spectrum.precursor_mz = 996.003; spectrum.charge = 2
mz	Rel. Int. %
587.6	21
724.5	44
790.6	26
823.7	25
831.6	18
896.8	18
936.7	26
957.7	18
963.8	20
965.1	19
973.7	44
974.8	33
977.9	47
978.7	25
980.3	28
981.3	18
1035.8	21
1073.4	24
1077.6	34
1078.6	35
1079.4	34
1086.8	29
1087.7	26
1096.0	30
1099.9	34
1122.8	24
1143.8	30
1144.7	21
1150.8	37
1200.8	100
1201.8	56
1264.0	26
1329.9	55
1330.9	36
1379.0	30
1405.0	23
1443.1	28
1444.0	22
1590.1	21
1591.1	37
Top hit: LQEELDIDVLVHGEPER
Confidence: strong, 90%
Modifications: none; Matched intensity: 23%; Backbone bonds with an ion: 8 of 16; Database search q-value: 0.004; Neutral mass: 1989.991 Da; Stretches of unproven order: L1-L5, L10-V11, G13-E14, P15-R17
Annotated peaks:
m/z 724.5: y6
m/z 1591.1: b14
m/z 1150.8: y10
m/z 1379.0: y12
m/z 936.7: y8
m/z 1264.0: y11
m/z 823.7: y7 or b7-H2O
m/z 1405.0: b12
m/z 1035.8: y9
m/z 587.6: y5

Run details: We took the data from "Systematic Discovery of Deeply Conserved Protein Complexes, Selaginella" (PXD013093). Species sampled: Selaginella moellendorffii. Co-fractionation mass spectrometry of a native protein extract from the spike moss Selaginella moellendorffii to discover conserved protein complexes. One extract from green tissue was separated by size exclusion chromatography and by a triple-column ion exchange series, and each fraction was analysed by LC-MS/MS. Sample conditions: run type: fraction series; material: green tissue; extract: native protein extract, size exclusion chromatography; fraction: SEC fraction 26. Proteins were proteolysed with trypsin. Measured on Orbitrap Fusion Lumos. Fragment masses are of low resolution, good to about 0.5 m/z.